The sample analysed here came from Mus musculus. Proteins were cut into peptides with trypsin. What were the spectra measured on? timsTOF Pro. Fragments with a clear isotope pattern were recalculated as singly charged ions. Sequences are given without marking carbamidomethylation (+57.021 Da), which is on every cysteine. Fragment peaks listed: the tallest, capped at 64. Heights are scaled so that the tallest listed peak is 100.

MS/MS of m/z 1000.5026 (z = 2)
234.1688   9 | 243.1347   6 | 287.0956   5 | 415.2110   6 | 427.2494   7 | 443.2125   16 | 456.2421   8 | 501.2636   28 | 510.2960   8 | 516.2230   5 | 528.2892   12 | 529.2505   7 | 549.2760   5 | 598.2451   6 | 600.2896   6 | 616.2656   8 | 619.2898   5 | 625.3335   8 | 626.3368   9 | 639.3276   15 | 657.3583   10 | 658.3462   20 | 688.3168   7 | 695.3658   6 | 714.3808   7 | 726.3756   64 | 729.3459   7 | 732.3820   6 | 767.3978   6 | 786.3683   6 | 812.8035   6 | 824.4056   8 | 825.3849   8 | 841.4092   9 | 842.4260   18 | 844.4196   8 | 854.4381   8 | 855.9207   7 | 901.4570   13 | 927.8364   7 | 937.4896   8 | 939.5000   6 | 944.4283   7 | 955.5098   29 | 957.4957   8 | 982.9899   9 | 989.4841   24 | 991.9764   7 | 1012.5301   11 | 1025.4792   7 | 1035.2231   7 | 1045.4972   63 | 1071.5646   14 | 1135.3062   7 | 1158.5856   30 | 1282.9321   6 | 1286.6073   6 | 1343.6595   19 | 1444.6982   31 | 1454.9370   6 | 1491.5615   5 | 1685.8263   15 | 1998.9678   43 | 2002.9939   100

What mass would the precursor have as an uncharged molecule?
Applying (m/z − 1.00728) × 2 yields 1998.991 Da.

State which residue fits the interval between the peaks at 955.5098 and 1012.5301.
With a residue mass of 57.0215, glycine (G) matches the gap of 57.0203.

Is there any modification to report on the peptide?
No, none to report.

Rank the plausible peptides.
1. ELAELTGQIGFDPQPQEK, 99%

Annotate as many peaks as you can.
y6 (726.38), y9 (1045.50), y13 (1444.70), y10 (1158.59), b9 (955.51), y4 (501.26), y12 (1343.66), b8 (842.43), b4 (443.21), b6-H2O (639.33), b10 (1012.53), b6 (657.36), y7 (841.41), b8-H2O (824.41), b9-H2O (937.49), b8-NH3 (825.38), b7 (714.38), precursor-NH3 2+ (991.98), b2 (243.13)

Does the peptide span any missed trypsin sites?
There are none.

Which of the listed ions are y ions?
y4, y6, y7, y9, y10, y12 and y13.

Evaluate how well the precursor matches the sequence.
+0.4 ppm, based on a calculated m/z of 1000.5022.